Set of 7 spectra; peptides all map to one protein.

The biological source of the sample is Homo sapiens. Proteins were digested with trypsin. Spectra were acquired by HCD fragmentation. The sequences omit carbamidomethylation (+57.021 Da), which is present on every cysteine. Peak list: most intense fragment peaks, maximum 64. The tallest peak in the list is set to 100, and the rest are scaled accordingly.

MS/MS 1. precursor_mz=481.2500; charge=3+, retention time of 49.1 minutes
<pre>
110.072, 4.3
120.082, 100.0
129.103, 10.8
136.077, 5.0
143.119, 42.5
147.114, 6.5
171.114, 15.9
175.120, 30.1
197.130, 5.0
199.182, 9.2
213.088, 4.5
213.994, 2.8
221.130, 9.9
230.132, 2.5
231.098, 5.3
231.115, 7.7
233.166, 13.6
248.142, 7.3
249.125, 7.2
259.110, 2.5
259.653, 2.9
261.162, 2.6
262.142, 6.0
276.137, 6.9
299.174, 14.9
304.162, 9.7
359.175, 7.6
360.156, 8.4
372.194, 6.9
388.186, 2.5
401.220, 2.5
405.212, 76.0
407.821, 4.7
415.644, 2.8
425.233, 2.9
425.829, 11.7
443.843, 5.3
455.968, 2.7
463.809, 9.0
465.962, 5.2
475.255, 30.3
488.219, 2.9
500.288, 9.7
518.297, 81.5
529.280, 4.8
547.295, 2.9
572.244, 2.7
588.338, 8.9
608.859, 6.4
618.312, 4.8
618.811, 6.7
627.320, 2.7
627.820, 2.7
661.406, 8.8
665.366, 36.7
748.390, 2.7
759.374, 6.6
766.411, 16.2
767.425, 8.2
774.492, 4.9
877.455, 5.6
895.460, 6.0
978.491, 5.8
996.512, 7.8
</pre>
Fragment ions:
175.120 → y1 +R
304.162 → y2 +E
405.212 → y3 +T
518.297 → y4 +L
259.653 → y4^2
665.366 → y5 +F
766.411 → y6 +T
895.460 → y7 +E
996.512 → y8 +T
171.114 → b2 +AV
299.174 → b3 +Q
547.295 → b5 +FT
388.186 → y3-17
500.288 → y4-18
877.455 → y7-18
978.491 → y8-18
627.320 → y10-18^2
529.280 → b5-18
759.374 → b7-18
143.119 → a2
213.088 → internal TE-18
221.130 → internal FT-28
231.098 → internal TE
231.115 → internal FT-18
233.166 → internal FL-28
248.142 → internal QF-28
249.125 → internal FT
261.162 → internal FL
276.137 → internal QF
120.082 → imm(F)
627.820 → y10-18^2+i
First choice: AVQFTETFLTER
Match probability: 0.99

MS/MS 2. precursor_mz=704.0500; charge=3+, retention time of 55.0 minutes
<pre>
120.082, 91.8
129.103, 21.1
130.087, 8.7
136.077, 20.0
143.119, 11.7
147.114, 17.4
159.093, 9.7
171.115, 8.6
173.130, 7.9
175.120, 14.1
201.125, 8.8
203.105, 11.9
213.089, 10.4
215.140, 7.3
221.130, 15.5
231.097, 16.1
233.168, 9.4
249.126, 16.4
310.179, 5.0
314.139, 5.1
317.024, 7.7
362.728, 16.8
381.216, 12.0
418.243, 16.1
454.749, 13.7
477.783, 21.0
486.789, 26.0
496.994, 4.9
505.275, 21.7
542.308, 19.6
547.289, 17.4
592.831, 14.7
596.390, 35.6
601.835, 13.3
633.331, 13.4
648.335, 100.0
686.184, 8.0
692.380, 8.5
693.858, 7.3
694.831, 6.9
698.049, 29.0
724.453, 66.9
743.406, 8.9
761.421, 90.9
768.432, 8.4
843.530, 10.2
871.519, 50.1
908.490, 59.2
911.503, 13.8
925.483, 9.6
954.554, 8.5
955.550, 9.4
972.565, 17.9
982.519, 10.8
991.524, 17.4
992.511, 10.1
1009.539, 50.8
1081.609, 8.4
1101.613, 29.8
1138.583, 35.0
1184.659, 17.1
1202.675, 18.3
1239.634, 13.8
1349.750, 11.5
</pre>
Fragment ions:
147.114 → y1 +K
418.243 → y3 +RD
547.289 → y4 +E
648.335 → y5 +T
761.421 → y6 +L
381.216 → y6^2
908.490 → y7 +F
454.749 → y7^2
1009.539 → y8 +T
505.275 → y8^2
1138.583 → y9 +E
1239.634 → y10 +T
693.858 → y11^2 +F
171.115 → b2 +GL
596.390 → b6
724.453 → b7 +Q
362.728 → b7^2
871.519 → b8 +F
972.565 → b9 +T
486.789 → b9^2
1101.613 → b10 +E
1202.675 → b11 +T
601.835 → b11^2
982.519 → b17^2
129.103 → y1-18
130.087 → y1-17
743.406 → y6-18
991.524 → y8-18
992.511 → y8-17
954.554 → b9-18
955.550 → b9-17
477.783 → b9-18^2
542.308 → b10-18^2
1184.659 → b11-18
592.831 → b11-18^2
143.119 → a2
843.530 → a8
698.049 → precursor-18^3
215.140 → internal LT
221.130 → internal FT-28
249.126 → internal FT
120.082 → imm(F)
First choice: GLVRAVQFTETFLTERDK
Match probability: 0.99

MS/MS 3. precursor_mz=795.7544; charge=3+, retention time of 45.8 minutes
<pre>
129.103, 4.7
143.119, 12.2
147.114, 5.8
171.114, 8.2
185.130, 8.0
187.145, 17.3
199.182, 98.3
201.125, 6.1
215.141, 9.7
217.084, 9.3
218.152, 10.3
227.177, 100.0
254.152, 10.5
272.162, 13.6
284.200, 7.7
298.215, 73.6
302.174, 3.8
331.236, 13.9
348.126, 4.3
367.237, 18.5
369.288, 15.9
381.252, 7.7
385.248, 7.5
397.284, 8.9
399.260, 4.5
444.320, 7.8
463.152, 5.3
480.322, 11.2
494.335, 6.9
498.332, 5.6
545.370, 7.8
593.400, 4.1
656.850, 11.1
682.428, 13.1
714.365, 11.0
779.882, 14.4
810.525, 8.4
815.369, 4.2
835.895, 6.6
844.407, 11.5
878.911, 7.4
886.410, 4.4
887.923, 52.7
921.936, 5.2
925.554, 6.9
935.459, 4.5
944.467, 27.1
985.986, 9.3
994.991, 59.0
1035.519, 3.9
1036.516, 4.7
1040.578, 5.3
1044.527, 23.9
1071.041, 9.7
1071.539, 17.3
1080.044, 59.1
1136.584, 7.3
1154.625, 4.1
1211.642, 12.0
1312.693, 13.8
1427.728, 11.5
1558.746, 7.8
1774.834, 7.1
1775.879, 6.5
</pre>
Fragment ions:
147.114 → y1 +K
218.152 → y2 +A
331.236 → y3 +L
444.320 → y4 +L
545.370 → y5 +T
682.428 → y6 +H
810.525 → y7 +K
925.554 → y8 +D
1040.578 → y9 +D
1154.625 → y10 +N
1211.642 → y11 +G
1312.693 → y12 +T
656.850 → y12^2
1427.728 → y13 +D
714.365 → y13^2
779.882 → y14^2 +M
844.407 → y15^2 +E
1774.834 → y16 +S
887.923 → y16^2
944.467 → y17^2 +I
994.991 → y18^2 +T
1044.527 → y19^2 +V
1080.044 → y20^2 +A
1136.584 → y21^2 +L
227.177 → b2 +IL
298.215 → b3 +A
397.284 → b4 +V
498.332 → b5 +T
129.103 → y1-18
201.125 → y2-17
835.895 → y15-17^2
878.911 → y16-18^2
935.459 → y17-18^2
985.986 → y18-18^2
1035.519 → y19-18^2
1071.041 → y20-18^2
1071.539 → y20-17^2
480.322 → b5-18
593.400 → b6-18
199.182 → a2
369.288 → a4
143.119 → internal AV-28
171.114 → internal AV
185.130 → internal LA
187.145 → internal TI-28
215.141 → internal TI
217.084 → internal SE
254.152 → internal AVT-18
272.162 → internal AVT
284.200 → internal LAV
302.174 → internal TIS
348.126 → internal SEM
385.248 → internal LAVT
399.260 → internal TLLA
463.152 → internal SEMD
First choice: ILAVTISEMDTGNDDKHTLLAK
Match probability: 0.99

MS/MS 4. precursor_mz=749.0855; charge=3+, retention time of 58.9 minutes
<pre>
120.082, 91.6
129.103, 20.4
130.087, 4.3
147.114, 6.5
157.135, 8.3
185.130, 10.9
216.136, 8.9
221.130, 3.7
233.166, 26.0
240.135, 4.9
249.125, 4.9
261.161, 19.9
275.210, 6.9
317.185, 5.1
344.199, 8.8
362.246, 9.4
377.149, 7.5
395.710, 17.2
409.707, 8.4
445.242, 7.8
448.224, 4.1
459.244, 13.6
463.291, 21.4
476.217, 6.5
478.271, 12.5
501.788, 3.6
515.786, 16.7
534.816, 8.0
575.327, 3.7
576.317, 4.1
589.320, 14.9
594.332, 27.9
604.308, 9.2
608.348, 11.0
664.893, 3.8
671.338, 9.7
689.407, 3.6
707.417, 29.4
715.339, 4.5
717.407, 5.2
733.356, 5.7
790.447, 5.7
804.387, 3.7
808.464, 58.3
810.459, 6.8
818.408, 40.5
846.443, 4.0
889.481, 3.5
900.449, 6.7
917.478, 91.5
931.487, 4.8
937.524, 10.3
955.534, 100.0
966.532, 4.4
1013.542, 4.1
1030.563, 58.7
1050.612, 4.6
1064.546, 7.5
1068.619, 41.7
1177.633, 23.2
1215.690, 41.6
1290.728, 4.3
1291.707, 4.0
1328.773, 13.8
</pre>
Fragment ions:
147.114 → y1 +K
275.210 → y2 +K
362.246 → y3 +S
463.291 → y4 +T
594.332 → y5 +M
707.417 → y6 +L
808.464 → y7 +T
955.534 → y8 +F
478.271 → y8^2
1068.619 → y9 +L
534.816 → y9^2
1215.690 → y10 +F
608.348 → y10^2
1328.773 → y11 +I
664.893 → y11^2
185.130 → b2 +LA
671.338 → b6
818.408 → b7 +F
409.707 → b7^2
917.478 → b8 +V
459.244 → b8^2
1030.563 → b9 +I
515.786 → b9^2
1177.633 → b10 +F
589.320 → b10^2
1290.728 → b11 +L
129.103 → y1-18
130.087 → y1-17
576.317 → y5-18
689.407 → y6-18
790.447 → y7-18
937.524 → y8-18
1050.612 → y9-18
900.449 → b8-17
1013.542 → b9-17
157.135 → a2
889.481 → a8
216.136 → internal SK
221.130 → internal FT-28
233.166 → internal IF-28
249.125 → internal FT
261.161 → internal IF
317.185 → internal TSK
377.149 → internal NDF
448.224 → internal MTSK
476.217 → internal NDFV
120.082 → imm(F)
First choice: LAEKNDFVIFLFTLMTSKK
Match probability: 0.99

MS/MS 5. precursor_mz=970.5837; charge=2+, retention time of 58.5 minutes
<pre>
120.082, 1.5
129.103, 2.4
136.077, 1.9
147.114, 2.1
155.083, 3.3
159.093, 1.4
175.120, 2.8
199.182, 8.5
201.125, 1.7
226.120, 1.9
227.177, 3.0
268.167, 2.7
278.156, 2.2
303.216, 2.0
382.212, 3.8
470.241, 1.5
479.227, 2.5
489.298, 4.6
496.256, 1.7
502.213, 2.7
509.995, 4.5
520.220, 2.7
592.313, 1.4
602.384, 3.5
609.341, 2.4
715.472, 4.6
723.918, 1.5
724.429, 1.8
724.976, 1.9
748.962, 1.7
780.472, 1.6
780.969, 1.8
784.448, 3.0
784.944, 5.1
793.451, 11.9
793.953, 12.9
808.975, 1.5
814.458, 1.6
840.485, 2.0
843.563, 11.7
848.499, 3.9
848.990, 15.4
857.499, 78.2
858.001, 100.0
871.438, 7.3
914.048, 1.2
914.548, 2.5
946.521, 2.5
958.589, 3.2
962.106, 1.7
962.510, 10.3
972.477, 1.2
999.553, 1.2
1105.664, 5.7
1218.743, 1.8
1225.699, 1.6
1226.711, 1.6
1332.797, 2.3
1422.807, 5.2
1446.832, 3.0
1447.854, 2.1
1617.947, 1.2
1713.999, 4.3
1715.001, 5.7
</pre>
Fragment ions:
147.114 → y1 +K
303.216 → y2 +R
489.298 → y3 +W
602.384 → y4 +I
715.472 → y5 +L
843.563 → y6 +K
958.589 → y7 +D
1105.664 → y8 +F
1218.743 → y9 +L
1332.797 → y10 +N
1446.832 → y11 +N
723.918 → y11^2
780.472 → y12^2 +L
808.975 → y13^2 +G
1713.999 → y14 +P
857.499 → y14^2
914.048 → y15^2 +I
227.177 → b2 +LI
1225.699 → b11
129.103 → y1-18
848.499 → y14-18^2
848.990 → y14-17^2
199.182 → a2
155.083 → internal PG
268.167 → internal IPG
382.212 → internal PGLN
496.256 → internal PGLNN
609.341 → internal PGLNNL
120.082 → imm(F)
159.093 → imm(W)
780.969 → y12^2+i
858.001 → y14^2+i
914.548 → y15^2+i
1226.711 → b11+i
1715.001 → y14+i
First choice: LIPGLNNLFDKLIWRK
Match probability: 0.99

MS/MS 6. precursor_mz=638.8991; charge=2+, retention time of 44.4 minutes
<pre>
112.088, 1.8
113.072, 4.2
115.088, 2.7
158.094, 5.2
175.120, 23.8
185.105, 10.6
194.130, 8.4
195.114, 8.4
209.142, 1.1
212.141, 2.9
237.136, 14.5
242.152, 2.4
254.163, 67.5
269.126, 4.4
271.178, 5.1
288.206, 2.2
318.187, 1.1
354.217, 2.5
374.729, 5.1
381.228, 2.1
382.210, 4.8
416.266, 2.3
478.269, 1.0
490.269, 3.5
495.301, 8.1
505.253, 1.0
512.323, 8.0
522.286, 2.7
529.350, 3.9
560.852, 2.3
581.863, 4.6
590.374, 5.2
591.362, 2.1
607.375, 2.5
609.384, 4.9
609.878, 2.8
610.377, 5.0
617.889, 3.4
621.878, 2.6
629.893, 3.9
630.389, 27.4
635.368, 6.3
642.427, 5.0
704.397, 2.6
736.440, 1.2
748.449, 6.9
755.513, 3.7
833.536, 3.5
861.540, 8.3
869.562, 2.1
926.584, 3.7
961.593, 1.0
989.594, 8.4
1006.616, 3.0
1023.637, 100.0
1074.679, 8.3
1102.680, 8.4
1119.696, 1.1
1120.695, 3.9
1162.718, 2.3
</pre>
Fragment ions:
175.120 → y1 +R
288.206 → y2 +L
416.266 → y3 +Q
529.350 → y4 +L
642.427 → y5 +L
755.513 → y6 +I
869.562 → y7 +N
926.584 → y8 +G
1023.637 → y9 +P
512.323 → y9^2
590.374 → y10^2 +R
254.163 → b2 +PR
522.286 → b5 +PGN
635.368 → b6 +I
318.187 → b6^2
748.449 → b7 +L
374.729 → b7^2
861.540 → b8 +L
989.594 → b9 +Q
495.301 → b9^2
1102.680 → b10 +L
158.094 → y1-17
271.178 → y2-17
1006.616 → y9-17
1162.718 → y10-17
581.863 → y10-17^2
237.136 → b2-17
505.253 → b5-17
607.375 → a6
833.536 → a8
1074.679 → a10
629.893 → precursor-18^2
630.389 → precursor-17^2
242.152 → internal LQ
269.126 → internal PGN
382.210 → internal PGNI
112.088 → imm(R-17)
First choice: PRPGNILLQLR
Match probability: 0.99

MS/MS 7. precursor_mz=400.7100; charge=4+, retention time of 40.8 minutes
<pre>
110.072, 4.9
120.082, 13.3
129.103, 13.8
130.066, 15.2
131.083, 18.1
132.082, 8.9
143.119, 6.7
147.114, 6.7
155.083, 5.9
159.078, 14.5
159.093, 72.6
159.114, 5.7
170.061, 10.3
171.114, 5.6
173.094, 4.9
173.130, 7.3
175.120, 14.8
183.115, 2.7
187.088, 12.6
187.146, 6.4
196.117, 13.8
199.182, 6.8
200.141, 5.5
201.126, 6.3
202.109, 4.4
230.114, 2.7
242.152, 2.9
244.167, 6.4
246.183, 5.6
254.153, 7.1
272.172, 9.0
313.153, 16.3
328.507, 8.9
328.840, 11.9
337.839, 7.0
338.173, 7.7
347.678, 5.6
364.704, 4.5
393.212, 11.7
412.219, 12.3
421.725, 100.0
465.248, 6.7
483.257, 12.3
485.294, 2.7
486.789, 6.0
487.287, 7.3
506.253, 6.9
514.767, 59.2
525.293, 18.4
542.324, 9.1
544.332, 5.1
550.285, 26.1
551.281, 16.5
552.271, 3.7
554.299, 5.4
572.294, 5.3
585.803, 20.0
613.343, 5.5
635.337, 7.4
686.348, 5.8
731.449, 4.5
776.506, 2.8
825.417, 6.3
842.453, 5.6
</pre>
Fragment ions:
175.120 → y1 +R
272.172 → y2 +P
485.294 → y4 +GR
542.324 → y5 +G
364.704 → y6^2 +W
393.212 → y7^2 +G
842.453 → y8 +G
421.725 → y8^2
514.767 → y9^2 +W
550.285 → y10^2 +A
585.803 → y11^2 +A
635.337 → y12^2 +V
159.078 → b2 +SA
230.114 → b3 +A
572.294 → b7
525.293 → y5-17
825.417 → y8-17
506.253 → y9-17^2
313.153 → b4-18
412.219 → b5-18
483.257 → b6-18
554.299 → b7-18
131.083 → a2
143.119 → internal VA-28
155.083 → internal AT-18
171.114 → internal VA
173.094 → internal AT
173.130 → internal TV-28
183.115 → internal TV-18
201.126 → internal TV
242.152 → internal VAA
159.093 → imm(W)
First choice: SAATVAAWGGWGGRPR
Match probability: 0.99

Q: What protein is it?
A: Short transient receptor potential channel 4-associated protein (TRPC4AP, Q8TEL6).

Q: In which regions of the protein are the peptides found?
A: SAATVAAWGGWGGRPR (18-33), PRPGNILLQLR (32-42), GLVRAVQFTETFLTERDK (50-67), AVQFTETFLTER (54-65), LAEKNDFVIFLFTLMTSKK (184-202), ILAVTISEMDTGNDDKHTLLAK (248-269), LIPGLNNLFDKLIWRK (416-431).

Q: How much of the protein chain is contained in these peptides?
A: Covered residues: 100/797 (13%).